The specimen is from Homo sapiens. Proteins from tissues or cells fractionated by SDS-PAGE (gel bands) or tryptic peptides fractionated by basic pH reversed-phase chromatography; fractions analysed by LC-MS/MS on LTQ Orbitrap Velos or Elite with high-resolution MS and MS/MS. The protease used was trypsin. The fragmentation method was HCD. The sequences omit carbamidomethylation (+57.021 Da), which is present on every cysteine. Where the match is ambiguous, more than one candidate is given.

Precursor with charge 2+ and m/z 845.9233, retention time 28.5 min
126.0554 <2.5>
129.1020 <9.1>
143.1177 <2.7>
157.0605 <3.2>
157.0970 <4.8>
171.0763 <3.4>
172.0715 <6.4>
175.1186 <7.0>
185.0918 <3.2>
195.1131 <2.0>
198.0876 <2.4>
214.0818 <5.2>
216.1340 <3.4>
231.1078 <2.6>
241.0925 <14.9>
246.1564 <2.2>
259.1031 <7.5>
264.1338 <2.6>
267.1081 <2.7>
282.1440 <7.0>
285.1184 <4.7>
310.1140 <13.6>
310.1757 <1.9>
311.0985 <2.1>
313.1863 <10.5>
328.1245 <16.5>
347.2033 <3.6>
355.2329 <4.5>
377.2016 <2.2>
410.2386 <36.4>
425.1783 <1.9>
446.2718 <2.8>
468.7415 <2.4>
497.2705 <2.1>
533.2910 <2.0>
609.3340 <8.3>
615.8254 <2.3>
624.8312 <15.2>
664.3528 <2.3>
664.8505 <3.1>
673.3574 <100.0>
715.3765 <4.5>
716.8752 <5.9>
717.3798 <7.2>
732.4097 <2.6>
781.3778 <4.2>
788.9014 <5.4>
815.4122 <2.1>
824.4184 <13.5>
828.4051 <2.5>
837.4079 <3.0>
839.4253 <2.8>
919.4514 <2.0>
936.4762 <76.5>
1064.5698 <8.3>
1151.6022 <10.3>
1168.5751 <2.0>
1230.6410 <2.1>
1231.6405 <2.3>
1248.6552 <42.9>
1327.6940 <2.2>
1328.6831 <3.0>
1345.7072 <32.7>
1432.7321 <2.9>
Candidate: [Carbamyl]-AGSSPPSKPTEYVTAR (99%)
Mods: carbamylation on the N-terminus | Intensity explained: 83% | From protein: Titin (TTN, Q8WZ42) | Residues: 20099-20114
Ion assignments: 157.10 [int SP-CO] | 172.07 [b2] | 175.12 [y1] | 185.09 [int SP] | 195.11 [int PP] | 216.13 [int SK] | 231.11 [a3] | 241.09 [b3-H2O] | 246.16 [y2] | 259.10 [b3] | 264.13 [int SPP-H2O] | 282.14 [int SPP] | 313.19 [int PSK] | 328.12 [b4-H2O] | 347.20 [y3] | 410.24 [int PPSK] | 425.18 [b5-H2O] | 446.27 [y4] | 468.74 [y8^2] | 609.33 [y5] | 615.83 [y11-H2O^2] | 624.83 [y11^2] | 664.35 [y12-H2O^2] | 664.85 [y12-NH3^2] | 673.36 [y12^2] | 716.88 [y13^2] | 717.38 [y13^2 13C] | 788.90 [y15^2] | 837.41 [parent-NH3^2] | 839.43 [y7] | 919.45 [y8-NH3] | 936.48 [y8] | 1064.57 [y9] | 1151.60 [y10] | 1230.64 [y11-H2O] | 1231.64 [y11-H2O 13C] | 1248.66 [y11] | 1327.69 [y12-H2O] | 1328.68 [y12-NH3] | 1345.71 [y12] | 1432.73 [y13]